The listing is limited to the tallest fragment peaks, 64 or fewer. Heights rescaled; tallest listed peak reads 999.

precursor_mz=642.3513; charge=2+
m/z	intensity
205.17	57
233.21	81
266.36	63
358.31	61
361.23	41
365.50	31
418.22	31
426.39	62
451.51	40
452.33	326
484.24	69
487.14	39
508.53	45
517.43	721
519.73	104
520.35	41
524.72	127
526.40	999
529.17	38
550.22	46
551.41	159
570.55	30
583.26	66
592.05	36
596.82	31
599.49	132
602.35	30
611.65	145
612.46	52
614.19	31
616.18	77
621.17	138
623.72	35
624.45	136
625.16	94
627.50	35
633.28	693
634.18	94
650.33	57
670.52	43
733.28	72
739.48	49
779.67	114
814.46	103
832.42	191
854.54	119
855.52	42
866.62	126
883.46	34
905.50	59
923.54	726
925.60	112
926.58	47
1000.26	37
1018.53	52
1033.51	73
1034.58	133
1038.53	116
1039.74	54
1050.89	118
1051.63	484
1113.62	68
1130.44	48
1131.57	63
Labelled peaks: y2 +LK[Label:13C(6)] = 266.36 | y4 +SV = 452.33 | y5 +V = 551.41 | y7 +EV = 779.67 | y8 +S = 866.62 | y9 +G = 923.54 | y10 +Q = 1051.63 | y10++ = 526.40 | b2 +TM = 233.21 | b3 +Q = 361.23 | b4 +G = 418.22 | b7 +SEV = 733.28 | b8 +V = 832.42 | b10 +SV = 1018.53 | b11 +L = 1131.57 | y9-H2O = 905.50 | y10-NH3 = 1034.58 | y10-H2O++ = 517.43 | b5-H2O = 487.14 | b6-H2O = 616.18 | b8-H2O = 814.46 | b11-H2O = 1113.62 | a2 = 205.17 | precursor-H2O++ = 633.28
Top hit: TMQGSEVVSVLK[Label:13C(6)]
Confidence in the match: 99%
Chemical formula: C48[13C]6H96N14O19S; Explained intensity: 67%; Bond coverage: 8 of 11; Protein match: Programmed cell death 6-interacting protein (Pdcd6ip, Q9WU78); Location: 542-553; Species: Mus musculus; Observed mass: 1282.688 Da; Residues the ladder does not order: T1-M2, E6-V7, S9-V10

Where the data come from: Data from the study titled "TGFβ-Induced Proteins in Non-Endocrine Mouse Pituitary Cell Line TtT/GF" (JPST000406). The biological material was derived from Mus musculus. The protein sample was treated with trypsin for digestion. Run on LTQ Orbitrap. Fragments were measured at unit resolution, so match them within 0.5 m/z.